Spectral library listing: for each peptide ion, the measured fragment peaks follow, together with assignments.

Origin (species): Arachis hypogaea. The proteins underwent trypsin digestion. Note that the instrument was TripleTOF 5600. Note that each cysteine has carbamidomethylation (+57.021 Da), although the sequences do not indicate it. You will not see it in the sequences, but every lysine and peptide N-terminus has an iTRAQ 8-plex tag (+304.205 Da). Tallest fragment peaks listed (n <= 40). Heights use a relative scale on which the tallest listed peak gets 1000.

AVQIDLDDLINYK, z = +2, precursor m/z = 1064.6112
-----
- 376.246, 1000 <b1>
- 475.314, 594 <b2>
- 831.474, 489 <b5>
- 451.326, 480 <y1>
- 219.193, 424
- 603.376, 401 <b3>
- 201.182, 383
- 728.422, 366 <y3>
- 475.330, 292
- 789.443, 276
- 305.207, 271
- 1412.759, 260 <y9>
- 1400.772, 246 <b10>
- 1055.573, 244
- 944.557, 239 <b6>
- 1174.637, 236 <b8>
- 143.103, 228
- 614.389, 220 <y2>
- 1059.606, 219 <b7>
- 1070.630, 219
- 954.594, 211 <y5>
- 2080.946, 210
- 1175.619, 206
- 145.102, 203
- 716.477, 203
- 1174.578, 203
- 205.189, 198
- 954.554, 196
- 789.472, 195
- 201.111, 187
- 1297.700, 187
- 221.192, 181
- 1056.088, 179 <p-NH3²⁺>
- 223.201, 179
- 259.092, 173
- 716.450, 171 <b4>
- 147.109, 156
- 434.253, 155
- 957.531, 154
- 451.298, 147
-----
Posterior probability: 99%

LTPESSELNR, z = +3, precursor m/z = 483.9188
-----
- 418.294, 1000 <b1>
- 201.177, 906
- 110.071, 850
- 451.317, 743
- 305.212, 641 <cleaved tag>
- 175.118, 613 <y1>
- 143.101, 588
- 201.188, 571
- 219.186, 545
- 219.197, 545
- 153.107, 513
- 136.077, 488
- 705.352, 488 <y6>
- 834.402, 441 <y7>
- 203.181, 433
- 931.453, 410 <y8>
- 519.345, 394 <b2>
- 406.266, 372
- 162.095, 359
- 362.228, 358
- 147.107, 334
- 451.302, 333
- 163.113, 331
- 451.334, 309
- 138.037, 308
- 145.098, 307
- 161.114, 306
- 442.284, 281
- 635.400, 281
- 474.263, 256
- 931.468, 256
- 323.214, 255
- 404.270, 255
- 612.394, 253
- 816.396, 239 <y7-H2O>
- 501.331, 236 <b2-H2O>
- 909.606, 235
- 376.249, 231
- 388.257, 229
- 402.246, 228 <y3>
-----
Posterior probability: 99%